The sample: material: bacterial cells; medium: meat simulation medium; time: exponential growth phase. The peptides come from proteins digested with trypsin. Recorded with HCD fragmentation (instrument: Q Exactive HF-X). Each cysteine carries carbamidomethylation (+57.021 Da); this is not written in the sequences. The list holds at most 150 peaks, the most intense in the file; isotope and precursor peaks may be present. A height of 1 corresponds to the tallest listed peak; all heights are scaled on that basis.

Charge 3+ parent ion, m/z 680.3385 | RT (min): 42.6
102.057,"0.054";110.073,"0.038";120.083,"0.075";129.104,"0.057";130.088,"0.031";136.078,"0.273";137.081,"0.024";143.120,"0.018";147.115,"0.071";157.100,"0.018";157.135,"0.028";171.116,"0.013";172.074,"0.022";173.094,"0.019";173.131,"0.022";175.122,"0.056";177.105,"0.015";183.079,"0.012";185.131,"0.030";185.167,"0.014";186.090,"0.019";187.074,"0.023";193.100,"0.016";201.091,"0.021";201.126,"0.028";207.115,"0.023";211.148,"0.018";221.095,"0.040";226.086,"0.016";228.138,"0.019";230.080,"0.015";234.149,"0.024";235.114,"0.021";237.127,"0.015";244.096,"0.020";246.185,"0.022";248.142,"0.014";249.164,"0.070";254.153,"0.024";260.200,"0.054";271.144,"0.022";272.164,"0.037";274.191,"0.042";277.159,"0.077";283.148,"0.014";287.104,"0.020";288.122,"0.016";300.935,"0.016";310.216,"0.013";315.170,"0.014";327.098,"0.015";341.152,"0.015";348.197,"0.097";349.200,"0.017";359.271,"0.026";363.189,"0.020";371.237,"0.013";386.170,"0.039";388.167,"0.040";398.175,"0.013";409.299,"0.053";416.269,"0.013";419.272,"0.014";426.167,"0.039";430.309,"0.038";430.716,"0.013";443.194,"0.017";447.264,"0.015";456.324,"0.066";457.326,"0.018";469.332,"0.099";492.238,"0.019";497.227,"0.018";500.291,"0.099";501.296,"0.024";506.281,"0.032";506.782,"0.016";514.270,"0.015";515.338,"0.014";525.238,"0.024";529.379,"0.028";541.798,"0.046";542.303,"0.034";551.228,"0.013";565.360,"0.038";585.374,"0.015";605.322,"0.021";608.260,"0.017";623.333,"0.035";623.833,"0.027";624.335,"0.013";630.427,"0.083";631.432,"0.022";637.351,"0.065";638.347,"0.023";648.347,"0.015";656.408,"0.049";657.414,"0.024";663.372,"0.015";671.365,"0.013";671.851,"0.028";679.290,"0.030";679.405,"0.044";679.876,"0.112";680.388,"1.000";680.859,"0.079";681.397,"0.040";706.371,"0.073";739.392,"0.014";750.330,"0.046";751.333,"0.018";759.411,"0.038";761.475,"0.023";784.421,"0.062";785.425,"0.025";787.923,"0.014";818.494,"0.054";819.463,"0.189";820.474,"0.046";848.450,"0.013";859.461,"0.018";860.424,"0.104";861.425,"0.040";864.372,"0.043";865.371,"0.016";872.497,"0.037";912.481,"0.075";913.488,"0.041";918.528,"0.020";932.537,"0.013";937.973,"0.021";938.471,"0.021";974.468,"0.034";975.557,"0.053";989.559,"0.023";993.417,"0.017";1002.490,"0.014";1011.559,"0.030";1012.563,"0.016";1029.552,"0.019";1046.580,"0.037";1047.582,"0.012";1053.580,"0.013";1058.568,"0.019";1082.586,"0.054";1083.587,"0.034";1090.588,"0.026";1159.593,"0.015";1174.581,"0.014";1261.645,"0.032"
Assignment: SYHYGAANEGGNGMTVAVLK (prob. 99%)
Monoisotopic mass: 2037.9578 Da; Precursor error: +17.6 ppm; Explained intensity: 23%; Bond coverage: 16 of 19; Protein's organism: Brochothrix thermosphacta; Neutral mass: 2037.994 Da; Order taken from the database: S1-H3
Explained peaks:
Y immonium 136.078
y6 630.427
y1 147.115
y1-H2O 129.104
y2 260.200
y8 818.494
E immonium 102.057
b7 750.330
b8 864.372
b3 388.167
internal AANE 386.170
H immonium 110.073
y4 430.309
internal TVA 272.164
y11 1046.580
y1-NH3 130.088
y5 529.379
y14-H2O++ 671.851
y3 359.271
internal TVA-H2O 254.153
Y immonium M+1 137.081
y7 761.475
y10 989.559
y6 M+1 631.432
internal EGG 244.096
y11-NH3 1029.552
b7 M+1 751.333
b5 608.260
b9 993.417
internal EGG-H2O 226.086
b8 M+1 865.371
y9 932.537
b4 551.228
internal TVAV 371.237
y11 M+1 1047.582
Likely also present: IYAVQFHPEVR/2 at m/z 679.87, with y1 175.122, y2 274.191, b2 277.159, b3 348.197, b4 447.264, y4 500.291, y5 637.351, y6 784.421, b7 859.461, y7 912.481, y9 1082.586